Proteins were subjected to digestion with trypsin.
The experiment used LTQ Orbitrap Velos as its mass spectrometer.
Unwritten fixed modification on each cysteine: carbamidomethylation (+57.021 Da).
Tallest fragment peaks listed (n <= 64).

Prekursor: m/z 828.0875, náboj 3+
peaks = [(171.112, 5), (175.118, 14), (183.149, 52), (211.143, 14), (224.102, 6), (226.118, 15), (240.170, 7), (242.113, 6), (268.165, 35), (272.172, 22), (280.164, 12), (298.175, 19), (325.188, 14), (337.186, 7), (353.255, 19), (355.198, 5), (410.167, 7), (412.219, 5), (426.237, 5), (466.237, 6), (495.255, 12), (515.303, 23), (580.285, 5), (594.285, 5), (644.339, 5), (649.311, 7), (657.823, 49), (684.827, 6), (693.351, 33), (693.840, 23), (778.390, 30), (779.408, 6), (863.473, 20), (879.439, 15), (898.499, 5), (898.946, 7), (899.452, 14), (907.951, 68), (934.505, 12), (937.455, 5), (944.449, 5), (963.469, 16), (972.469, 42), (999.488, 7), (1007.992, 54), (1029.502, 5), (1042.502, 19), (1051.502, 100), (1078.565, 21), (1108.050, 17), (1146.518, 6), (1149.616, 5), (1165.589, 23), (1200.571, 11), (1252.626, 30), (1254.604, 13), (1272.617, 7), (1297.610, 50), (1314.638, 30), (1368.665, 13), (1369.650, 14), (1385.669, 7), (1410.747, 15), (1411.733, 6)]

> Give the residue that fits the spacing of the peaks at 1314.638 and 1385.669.
gap=71.031; residue=alanine (A); residue mass=71.037

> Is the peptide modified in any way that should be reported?
No, nothing to report.

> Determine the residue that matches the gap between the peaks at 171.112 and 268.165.
The gap equals 97.053 and corresponds to proline (P), which has a residue mass of 97.053.

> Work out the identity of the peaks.
175.118 is y1+, 272.172 is y2+, 515.303 is y4+, 644.339 is y5+, 1314.638 is y12+, 657.823 is y12++, 1385.669 is y13+, 778.390 is y15++, 879.439 is y17++, 907.951 is y18++, 972.469 is y19++, 1007.992 is y20++, 1051.502 is y21++, 1108.050 is y22++, 171.112 is b2+, 268.165 is b3+, 944.449 is y8-NH3+, 1297.610 is y12-NH3+, 649.311 is y12-NH3++, 684.827 is y13-NH3++, 898.946 is y18-H2O++, 963.469 is y19-H2O++, 999.488 is y20-NH3++, 1042.502 is y21-H2O++, 240.170 is a3+, 183.149 is internal PL-CO, 211.143 is internal PL, 226.118 is internal PAG, 280.164 is internal PLS-H2O, 298.175 is internal PLS, 355.198 is internal GPLS, 899.452 is y18-H2O++ isotope

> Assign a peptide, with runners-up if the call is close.
LGPLSAEGTTGLAPAGQTSEESRPR (99%)

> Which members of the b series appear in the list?
b2 and b3.